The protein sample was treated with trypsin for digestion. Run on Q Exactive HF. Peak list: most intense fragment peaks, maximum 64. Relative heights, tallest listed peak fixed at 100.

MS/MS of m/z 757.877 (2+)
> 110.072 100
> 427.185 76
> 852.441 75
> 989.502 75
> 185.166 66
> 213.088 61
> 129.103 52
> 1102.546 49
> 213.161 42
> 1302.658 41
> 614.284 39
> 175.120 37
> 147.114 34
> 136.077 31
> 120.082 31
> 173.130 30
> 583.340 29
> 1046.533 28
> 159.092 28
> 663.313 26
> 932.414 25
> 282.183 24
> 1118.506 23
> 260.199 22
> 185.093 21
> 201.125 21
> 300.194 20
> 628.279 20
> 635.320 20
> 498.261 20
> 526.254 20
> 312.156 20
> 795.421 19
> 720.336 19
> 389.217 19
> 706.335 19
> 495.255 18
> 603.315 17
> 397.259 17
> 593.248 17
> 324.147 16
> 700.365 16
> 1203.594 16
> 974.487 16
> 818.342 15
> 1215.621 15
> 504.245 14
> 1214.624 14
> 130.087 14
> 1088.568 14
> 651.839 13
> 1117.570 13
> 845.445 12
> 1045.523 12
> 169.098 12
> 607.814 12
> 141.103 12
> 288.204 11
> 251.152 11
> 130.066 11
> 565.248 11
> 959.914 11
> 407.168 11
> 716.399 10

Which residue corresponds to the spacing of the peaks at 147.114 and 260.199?
Observed difference: 113.085. Matching residue: leucine or isoleucine (L/I). Residue mass: 113.084.

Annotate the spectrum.
110.07 imm. H; 129.10 y1-H2O; 130.09 y1-NH3; 147.11 y1; 159.09 imm. W; 185.09 a2; 213.09 b2; 251.15 int. HL; 260.20 y2; 312.16 b3; 324.15 int. WH; 397.26 y3; 407.17 int. HGPD; 427.19 b4; 495.26 y8 2+; 498.26 a5; 526.25 b5; 583.34 y4; 628.28 b11 2+; 635.32 a6; 651.84 y11 2+; 663.31 b6; 720.34 b7; 795.42 y6; 852.44 y7; 932.41 b9; 989.50 y8; 1088.57 y9; 1118.51 b10; 1203.59 y10; 1302.66 y11

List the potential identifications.
PDVDVHGPDWHLK 99%

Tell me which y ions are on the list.
y1, y2, y3, y4, y6, y7, y8, y9, y10 and y11.

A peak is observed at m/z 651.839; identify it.
The m/z 651.839 peak is y11 2+, meaning the last 11 residues (VDVHGPDWHLK), charge 2+.